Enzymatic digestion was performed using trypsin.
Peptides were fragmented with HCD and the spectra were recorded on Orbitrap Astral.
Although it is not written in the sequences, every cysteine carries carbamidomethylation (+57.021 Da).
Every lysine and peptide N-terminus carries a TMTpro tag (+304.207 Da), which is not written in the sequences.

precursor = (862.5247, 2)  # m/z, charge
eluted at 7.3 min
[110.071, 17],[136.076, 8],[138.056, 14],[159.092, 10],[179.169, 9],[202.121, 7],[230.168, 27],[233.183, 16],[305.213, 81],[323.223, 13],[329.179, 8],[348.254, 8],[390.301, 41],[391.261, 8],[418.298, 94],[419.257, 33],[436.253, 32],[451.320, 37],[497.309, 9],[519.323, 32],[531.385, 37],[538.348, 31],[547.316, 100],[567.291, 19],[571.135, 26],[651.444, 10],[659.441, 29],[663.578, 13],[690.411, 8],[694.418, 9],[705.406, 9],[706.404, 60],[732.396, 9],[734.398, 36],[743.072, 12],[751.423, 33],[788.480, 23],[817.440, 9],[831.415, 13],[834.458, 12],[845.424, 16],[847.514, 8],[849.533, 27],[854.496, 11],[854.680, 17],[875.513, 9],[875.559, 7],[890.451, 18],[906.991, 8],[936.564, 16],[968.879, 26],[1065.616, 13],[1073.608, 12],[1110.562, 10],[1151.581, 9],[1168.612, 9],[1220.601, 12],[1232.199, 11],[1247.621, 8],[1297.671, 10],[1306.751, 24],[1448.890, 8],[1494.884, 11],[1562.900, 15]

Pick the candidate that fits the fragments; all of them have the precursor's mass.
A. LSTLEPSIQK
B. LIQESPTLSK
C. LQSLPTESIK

Candidate B.

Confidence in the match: confident
Ions assigned: 451.32 y1, 538.35 y2, 651.44 y3, 849.53 y5, 936.56 y6, 1065.62 y7, 1306.75 y9, 418.30 b1, 531.39 b2, 659.44 b3, 788.48 b4, 875.51 b5, 1073.61 b7, 390.30 a1, 847.51 a5, 305.21 whole tag